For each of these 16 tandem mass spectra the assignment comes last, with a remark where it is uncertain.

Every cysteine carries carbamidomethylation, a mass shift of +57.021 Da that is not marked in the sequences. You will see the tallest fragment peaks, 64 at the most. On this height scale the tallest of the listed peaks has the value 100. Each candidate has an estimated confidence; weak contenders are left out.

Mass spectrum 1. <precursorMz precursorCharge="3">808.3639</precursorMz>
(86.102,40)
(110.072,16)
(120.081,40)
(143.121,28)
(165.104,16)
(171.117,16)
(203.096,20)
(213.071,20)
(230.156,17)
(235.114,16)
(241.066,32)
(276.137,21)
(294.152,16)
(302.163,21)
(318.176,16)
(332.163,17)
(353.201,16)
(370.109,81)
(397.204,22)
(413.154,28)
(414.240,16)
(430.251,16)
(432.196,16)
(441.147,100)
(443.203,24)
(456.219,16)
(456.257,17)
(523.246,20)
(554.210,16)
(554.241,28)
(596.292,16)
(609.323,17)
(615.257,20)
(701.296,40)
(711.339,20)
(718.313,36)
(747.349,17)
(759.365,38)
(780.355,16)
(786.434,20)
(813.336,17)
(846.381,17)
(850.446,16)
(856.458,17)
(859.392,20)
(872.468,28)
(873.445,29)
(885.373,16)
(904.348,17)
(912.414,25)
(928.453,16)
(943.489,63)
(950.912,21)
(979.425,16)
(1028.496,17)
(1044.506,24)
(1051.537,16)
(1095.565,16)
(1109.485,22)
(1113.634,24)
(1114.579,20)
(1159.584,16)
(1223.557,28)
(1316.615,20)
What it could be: not identified
Observed mass: 2422.070 Da

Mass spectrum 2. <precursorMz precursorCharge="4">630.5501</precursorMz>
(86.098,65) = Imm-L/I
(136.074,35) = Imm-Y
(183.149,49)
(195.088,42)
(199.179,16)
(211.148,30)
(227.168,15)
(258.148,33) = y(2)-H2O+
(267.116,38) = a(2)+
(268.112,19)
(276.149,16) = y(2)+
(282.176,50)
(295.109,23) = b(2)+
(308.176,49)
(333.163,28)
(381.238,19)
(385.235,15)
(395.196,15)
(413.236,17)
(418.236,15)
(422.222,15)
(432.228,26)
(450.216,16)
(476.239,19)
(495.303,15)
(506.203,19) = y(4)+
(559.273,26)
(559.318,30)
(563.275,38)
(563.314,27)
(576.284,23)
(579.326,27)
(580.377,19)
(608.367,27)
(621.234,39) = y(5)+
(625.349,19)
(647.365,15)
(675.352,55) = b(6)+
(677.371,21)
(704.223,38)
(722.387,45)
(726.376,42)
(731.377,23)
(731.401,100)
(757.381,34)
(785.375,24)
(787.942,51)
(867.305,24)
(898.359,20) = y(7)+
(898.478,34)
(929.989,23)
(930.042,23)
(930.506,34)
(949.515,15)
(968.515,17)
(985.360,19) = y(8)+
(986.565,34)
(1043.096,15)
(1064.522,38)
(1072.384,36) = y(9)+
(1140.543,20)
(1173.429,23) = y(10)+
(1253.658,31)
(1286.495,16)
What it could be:
#1 MYVPALIFGQLLTSSNYDDDEK (90%)
Mods: none
Calculated mass: 2518.1938 Da
Error: -8.9 ppm
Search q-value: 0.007
From protein: DNA topoisomerase 2-alpha (TOP2A, P11388)
Observed mass: 2518.171 Da

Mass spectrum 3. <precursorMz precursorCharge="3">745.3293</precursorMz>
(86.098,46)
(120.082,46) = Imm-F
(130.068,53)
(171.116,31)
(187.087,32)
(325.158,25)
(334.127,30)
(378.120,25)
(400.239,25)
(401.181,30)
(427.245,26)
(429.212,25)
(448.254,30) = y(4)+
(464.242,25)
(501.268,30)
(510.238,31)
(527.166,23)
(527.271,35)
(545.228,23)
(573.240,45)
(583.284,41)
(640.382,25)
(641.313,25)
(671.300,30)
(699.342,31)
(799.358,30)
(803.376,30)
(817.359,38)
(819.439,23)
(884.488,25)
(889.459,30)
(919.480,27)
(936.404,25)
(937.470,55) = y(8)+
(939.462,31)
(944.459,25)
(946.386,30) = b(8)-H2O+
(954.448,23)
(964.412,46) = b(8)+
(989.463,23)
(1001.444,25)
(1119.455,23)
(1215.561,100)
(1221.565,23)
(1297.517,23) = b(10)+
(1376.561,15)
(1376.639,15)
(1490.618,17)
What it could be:
#1 EGDDRPFFWM[+15.9949]FENVVAMK (60%)
Observed mass: 2232.966 Da

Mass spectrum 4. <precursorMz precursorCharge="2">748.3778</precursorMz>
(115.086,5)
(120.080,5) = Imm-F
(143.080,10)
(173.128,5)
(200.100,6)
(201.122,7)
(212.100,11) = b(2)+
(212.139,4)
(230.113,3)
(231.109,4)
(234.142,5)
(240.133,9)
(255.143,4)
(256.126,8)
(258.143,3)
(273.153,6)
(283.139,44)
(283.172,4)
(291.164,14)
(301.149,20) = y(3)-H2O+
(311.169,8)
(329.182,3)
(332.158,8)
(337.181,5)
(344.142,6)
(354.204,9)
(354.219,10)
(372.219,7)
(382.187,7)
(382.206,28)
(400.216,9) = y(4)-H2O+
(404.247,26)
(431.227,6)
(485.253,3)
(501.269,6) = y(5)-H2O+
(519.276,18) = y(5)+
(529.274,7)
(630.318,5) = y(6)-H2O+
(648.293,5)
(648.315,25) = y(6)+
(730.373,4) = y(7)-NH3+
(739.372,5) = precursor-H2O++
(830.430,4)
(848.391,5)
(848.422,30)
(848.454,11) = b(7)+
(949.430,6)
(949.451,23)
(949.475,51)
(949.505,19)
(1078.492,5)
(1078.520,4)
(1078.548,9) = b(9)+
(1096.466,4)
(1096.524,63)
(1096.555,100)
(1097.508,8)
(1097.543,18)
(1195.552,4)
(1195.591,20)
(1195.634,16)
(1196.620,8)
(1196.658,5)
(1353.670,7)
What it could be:
#1 NPFVYKVETVGDK (80%)
Observed mass: 1494.741 Da

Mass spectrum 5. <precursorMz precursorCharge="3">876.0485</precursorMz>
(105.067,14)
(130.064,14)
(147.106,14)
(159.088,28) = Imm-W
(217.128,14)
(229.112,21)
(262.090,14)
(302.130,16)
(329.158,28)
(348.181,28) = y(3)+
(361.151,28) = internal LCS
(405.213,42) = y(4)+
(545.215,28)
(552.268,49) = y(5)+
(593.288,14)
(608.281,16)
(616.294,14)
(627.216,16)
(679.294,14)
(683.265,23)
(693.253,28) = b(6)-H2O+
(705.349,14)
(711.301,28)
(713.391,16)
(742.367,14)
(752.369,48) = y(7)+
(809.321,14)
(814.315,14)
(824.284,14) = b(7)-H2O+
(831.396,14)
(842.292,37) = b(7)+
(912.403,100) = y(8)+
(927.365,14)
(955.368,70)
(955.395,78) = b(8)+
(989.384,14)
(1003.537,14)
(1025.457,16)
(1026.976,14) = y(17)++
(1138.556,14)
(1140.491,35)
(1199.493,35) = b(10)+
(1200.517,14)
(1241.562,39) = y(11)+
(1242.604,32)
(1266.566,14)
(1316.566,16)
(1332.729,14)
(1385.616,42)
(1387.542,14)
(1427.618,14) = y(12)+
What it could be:
#1 SQDDQHMLPFWTDLCSIFGSNK (90%)
Mods: only the fixed ones
Calculated mass: 2625.1628 Da
Error: -14.9 ppm
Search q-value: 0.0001
From protein: NACHT, LRR and PYD domains-containing protein 2 (NLRP2, Q9NX02)
Observed mass: 2625.124 Da

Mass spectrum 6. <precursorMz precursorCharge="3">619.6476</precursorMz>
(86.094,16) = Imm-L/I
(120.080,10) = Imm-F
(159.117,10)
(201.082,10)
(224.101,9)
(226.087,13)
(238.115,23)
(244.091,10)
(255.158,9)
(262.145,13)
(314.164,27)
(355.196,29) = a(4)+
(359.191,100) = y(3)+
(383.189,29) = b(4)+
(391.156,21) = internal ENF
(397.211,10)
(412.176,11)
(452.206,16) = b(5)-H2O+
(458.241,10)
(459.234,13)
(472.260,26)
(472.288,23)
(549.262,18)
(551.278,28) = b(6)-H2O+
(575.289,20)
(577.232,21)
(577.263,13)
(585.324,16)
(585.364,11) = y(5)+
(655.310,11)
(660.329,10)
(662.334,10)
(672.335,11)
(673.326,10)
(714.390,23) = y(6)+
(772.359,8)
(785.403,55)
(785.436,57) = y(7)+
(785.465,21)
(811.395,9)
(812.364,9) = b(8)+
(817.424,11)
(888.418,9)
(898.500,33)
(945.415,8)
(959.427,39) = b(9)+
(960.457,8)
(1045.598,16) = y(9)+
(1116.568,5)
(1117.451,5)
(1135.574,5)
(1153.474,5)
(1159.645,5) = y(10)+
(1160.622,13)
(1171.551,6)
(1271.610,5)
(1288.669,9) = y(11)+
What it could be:
#1 [-17.0265]-QTAVSVENFIAELLPDK (99%)
Mods: cyclisation to pyroglutamate on the N-terminus
Calculated mass: 1855.9567 Da
Error: -19.2 ppm
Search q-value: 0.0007
From protein: Protein PRRC1 (PRRC1, Q96M27)
Observed mass: 1855.921 Da

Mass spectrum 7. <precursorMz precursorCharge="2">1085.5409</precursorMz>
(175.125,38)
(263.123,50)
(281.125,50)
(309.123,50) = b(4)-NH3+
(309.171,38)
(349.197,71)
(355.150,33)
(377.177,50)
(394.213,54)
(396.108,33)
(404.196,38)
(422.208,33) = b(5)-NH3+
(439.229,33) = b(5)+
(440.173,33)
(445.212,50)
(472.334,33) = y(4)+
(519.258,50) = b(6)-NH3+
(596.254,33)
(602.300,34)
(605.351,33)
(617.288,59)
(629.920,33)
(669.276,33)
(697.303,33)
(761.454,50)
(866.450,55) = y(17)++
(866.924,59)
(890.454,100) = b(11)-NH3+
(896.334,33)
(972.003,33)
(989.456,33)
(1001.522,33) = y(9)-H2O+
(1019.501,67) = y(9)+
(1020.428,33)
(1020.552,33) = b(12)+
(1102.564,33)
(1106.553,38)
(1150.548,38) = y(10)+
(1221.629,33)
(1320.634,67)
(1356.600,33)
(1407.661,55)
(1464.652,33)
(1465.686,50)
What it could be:
#1 GNGPLPLGGSGLMEEMSALLAR (60%)
Observed mass: 2169.067 Da

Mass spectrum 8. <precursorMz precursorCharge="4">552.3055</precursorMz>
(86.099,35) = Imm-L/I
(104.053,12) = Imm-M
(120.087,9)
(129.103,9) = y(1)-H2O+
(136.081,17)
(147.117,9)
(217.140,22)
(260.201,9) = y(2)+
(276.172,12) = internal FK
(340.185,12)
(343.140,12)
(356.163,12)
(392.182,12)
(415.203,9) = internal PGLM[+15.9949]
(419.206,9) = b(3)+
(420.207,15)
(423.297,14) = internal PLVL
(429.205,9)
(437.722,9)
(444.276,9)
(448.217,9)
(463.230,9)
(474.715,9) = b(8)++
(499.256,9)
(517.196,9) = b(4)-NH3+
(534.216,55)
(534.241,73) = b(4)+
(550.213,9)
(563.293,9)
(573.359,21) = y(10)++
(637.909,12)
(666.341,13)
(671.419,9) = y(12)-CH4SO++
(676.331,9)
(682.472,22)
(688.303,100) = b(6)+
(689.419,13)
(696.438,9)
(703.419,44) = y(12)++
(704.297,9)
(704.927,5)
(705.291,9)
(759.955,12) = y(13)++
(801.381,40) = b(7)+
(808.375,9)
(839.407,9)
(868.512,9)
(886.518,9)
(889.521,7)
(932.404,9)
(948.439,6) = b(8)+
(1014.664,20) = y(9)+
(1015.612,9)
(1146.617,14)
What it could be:
#1 RFDDPGLM[+15.9949]LMGFKPLVLLK (85%)
Mods: oxidation on M8
Calculated mass: 2205.2054 Da
Error: -5.7 ppm
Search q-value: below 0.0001
From protein: X-ray repair cross-complementing protein 6 (XRCC6, P12956)
Observed mass: 2205.193 Da

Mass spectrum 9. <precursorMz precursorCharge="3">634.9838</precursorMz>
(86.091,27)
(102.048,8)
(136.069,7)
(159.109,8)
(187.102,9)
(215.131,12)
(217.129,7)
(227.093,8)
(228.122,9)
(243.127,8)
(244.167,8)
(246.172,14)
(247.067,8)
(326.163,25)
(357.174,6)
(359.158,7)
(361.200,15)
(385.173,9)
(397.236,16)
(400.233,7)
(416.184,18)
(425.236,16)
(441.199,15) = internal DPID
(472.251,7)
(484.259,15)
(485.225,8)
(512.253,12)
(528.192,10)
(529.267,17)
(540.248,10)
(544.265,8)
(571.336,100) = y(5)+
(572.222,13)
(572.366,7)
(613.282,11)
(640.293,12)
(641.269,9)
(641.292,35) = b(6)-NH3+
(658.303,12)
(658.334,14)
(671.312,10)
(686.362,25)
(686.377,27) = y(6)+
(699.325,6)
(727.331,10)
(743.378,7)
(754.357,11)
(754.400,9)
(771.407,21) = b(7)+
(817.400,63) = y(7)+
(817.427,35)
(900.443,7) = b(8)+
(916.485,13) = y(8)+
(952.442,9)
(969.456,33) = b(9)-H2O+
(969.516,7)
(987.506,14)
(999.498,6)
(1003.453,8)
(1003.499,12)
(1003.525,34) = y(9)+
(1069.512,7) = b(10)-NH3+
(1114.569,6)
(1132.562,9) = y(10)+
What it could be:
#1 LEGPFNIESVMDPIDVK (90%)
Mods: none
Calculated mass: 1901.9445 Da
Error: -7.8 ppm
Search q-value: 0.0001
Observed mass: 1901.930 Da

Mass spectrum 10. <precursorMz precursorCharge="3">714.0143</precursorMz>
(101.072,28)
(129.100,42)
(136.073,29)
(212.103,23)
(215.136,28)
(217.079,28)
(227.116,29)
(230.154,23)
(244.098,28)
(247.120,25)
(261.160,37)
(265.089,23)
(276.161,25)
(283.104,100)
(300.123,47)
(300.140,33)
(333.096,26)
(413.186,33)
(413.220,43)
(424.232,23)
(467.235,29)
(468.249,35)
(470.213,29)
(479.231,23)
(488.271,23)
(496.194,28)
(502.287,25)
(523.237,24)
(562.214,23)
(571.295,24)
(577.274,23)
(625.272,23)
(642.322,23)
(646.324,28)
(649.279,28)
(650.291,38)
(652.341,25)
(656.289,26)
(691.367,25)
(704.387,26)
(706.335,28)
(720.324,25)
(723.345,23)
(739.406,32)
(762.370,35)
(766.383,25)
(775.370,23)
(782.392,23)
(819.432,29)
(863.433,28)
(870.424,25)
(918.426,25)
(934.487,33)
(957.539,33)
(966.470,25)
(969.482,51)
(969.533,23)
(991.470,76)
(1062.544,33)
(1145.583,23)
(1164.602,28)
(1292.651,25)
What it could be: none found
Observed mass: 2139.021 Da

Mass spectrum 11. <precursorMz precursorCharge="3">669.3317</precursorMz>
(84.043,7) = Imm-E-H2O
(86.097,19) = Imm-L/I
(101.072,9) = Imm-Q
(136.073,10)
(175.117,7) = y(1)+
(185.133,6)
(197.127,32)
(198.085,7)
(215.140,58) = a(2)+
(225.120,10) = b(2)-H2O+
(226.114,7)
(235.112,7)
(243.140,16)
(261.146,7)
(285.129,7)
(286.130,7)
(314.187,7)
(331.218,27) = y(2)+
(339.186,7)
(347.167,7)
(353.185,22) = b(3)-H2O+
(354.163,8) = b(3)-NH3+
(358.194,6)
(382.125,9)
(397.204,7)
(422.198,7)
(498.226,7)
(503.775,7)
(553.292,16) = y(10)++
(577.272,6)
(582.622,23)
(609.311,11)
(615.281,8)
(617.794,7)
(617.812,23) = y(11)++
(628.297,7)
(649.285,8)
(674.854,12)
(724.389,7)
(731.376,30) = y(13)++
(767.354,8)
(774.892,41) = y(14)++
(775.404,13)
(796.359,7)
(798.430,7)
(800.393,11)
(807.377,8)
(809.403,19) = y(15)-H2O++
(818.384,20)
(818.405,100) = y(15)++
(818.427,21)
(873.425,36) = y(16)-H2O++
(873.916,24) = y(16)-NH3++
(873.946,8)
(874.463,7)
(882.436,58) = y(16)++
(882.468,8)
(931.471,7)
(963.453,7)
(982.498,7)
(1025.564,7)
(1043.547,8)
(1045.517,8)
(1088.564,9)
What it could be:
#1 EIQSSNLETAMSVIGDRR (90%)
Mods: none
Calculated mass: 2004.9899 Da
Error: -8.3 ppm
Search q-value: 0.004
From protein: Huntingtin-interacting protein K (HYPK, Q9NX55)
Observed mass: 2004.973 Da

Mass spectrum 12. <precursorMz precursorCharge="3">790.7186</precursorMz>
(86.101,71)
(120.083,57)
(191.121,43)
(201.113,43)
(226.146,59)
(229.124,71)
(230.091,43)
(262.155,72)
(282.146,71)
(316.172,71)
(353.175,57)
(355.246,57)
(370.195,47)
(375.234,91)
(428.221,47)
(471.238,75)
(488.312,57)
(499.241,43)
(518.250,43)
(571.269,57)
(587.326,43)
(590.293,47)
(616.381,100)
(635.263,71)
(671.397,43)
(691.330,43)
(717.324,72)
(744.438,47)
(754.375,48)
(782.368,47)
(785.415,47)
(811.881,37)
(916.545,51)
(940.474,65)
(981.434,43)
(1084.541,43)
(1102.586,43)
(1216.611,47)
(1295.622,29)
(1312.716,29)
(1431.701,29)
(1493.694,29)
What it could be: unknown
Observed mass: 2369.134 Da

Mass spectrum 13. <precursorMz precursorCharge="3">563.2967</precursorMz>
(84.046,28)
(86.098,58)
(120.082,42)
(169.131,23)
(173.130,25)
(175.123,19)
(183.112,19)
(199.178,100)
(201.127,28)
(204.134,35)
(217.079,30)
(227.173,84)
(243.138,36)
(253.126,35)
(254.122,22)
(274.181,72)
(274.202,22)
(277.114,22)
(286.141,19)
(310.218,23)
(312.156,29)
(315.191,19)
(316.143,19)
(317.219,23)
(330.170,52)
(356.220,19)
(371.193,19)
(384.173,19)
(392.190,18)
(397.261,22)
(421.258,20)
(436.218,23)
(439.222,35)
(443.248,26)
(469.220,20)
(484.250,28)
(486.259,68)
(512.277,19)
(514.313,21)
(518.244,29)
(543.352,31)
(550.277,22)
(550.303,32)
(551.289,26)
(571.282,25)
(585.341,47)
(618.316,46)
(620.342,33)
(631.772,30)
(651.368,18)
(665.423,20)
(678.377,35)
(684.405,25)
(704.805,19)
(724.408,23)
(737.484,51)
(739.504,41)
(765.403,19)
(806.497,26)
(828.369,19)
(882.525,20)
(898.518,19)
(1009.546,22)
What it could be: none found
Observed mass: 1686.868 Da

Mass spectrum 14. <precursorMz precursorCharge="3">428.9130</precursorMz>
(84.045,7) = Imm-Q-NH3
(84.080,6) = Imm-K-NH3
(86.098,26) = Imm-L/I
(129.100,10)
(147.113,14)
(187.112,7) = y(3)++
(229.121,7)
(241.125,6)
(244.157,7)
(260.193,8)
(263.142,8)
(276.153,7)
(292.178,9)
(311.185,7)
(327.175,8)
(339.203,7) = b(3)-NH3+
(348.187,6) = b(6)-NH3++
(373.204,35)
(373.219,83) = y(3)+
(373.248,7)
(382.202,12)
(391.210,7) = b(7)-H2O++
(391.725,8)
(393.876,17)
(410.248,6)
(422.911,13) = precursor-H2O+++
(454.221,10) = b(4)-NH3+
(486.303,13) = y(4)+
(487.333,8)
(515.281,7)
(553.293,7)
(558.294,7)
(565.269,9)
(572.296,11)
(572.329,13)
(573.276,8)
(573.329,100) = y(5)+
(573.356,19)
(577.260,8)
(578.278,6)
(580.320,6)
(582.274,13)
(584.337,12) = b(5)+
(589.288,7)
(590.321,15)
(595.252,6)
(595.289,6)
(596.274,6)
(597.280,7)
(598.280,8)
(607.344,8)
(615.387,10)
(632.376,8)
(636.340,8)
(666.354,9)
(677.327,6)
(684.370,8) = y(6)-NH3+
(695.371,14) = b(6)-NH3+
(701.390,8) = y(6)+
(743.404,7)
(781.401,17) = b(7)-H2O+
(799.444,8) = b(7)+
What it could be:
#1 QKVDLQSLPTR (70%)
Observed mass: 1283.717 Da

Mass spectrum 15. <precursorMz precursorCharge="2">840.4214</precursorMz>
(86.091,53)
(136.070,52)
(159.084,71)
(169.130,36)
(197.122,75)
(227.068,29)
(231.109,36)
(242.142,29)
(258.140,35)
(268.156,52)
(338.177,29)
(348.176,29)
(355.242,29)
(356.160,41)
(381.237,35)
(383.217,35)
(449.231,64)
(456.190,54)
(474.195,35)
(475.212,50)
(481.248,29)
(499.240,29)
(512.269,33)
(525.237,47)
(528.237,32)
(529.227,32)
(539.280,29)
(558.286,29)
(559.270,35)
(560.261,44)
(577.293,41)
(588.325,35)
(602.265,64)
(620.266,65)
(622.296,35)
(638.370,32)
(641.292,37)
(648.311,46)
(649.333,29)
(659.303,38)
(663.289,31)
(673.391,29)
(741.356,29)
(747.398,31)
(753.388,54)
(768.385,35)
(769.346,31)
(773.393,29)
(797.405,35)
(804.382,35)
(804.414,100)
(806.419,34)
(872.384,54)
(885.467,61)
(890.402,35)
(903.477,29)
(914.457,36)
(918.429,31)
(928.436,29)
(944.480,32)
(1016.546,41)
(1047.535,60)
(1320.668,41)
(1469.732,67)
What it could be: unidentified
Observed mass: 1678.828 Da

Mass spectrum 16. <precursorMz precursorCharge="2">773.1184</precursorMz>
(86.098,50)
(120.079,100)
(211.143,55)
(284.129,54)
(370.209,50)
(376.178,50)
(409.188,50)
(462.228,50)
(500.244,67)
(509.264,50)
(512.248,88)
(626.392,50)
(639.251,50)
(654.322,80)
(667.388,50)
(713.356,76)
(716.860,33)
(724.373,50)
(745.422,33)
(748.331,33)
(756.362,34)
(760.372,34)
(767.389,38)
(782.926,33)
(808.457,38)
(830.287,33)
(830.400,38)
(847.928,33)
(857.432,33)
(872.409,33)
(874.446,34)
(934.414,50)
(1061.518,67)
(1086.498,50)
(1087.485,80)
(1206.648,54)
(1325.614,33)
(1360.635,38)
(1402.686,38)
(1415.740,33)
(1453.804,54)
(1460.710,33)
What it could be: unknown
Observed mass: 1544.222 Da

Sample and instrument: The sample originates from Homo sapiens. The peptides come from proteins digested with trypsin. Instrument: TripleTOF 5600.